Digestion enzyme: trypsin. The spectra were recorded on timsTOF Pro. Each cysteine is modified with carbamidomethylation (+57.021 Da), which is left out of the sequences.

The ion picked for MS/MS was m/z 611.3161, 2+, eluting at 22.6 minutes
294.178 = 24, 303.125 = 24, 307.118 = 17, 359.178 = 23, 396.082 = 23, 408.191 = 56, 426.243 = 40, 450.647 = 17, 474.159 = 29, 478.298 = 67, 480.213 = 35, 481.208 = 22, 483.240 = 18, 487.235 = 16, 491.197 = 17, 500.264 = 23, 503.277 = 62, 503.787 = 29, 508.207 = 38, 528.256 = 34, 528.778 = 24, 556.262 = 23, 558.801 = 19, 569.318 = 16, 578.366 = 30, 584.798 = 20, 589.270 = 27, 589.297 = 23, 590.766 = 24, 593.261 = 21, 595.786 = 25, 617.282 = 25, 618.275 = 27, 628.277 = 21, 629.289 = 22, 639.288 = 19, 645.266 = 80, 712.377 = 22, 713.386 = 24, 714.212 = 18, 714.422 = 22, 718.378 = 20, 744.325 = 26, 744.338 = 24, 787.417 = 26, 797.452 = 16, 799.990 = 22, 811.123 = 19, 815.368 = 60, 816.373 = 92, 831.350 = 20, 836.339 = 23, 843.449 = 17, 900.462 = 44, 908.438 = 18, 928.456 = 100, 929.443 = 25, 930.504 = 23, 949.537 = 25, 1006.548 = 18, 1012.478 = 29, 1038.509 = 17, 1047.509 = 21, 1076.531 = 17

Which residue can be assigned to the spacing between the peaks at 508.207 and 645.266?
The gap equals 137.059 and corresponds to histidine (H), which has a residue mass of 137.059.

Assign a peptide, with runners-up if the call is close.
SEGPHHVALFK [very high, 99%]

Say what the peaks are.
294.178: y2, 478.298: y4, 714.422: y6, 426.243: y7++, 503.277: y9++, 508.207: b5, 645.266: b6, 744.338: b7, 815.368: b8, 408.191: b8++, 928.456: b9, 558.801: y10-H2O++, 480.213: a5, 900.462: a9